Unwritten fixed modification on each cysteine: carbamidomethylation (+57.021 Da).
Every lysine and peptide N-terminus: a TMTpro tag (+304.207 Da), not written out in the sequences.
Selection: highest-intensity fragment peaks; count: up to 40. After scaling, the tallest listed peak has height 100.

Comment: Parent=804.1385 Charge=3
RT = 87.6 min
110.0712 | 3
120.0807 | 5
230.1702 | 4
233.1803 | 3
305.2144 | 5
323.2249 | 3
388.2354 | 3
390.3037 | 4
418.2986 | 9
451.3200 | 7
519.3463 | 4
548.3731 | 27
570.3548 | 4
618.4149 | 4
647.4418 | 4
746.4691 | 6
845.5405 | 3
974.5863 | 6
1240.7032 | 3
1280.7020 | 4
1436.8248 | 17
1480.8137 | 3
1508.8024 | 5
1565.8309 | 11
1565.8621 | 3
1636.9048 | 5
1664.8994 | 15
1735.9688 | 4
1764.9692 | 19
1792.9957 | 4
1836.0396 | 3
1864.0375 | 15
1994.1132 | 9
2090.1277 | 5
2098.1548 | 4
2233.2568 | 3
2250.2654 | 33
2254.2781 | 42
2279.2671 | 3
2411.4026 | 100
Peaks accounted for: no assignments
Match: no peptide assigned
Precursor neutral mass: 2409.394 Da

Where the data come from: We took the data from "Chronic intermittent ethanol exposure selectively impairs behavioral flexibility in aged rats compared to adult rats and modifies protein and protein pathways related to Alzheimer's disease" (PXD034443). Taxonomy: Rattus norvegicus. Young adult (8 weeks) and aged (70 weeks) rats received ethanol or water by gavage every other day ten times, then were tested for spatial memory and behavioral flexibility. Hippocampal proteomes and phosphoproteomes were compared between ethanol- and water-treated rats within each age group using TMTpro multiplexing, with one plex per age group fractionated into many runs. Conditions of this sample: material: hippocampus; time: aged (70 weeks old at start); tmt mix: ethanol gavage and water gavage rats; fraction: 12. Protease: trypsin. For these measurements the instrument was Q Exactive HF.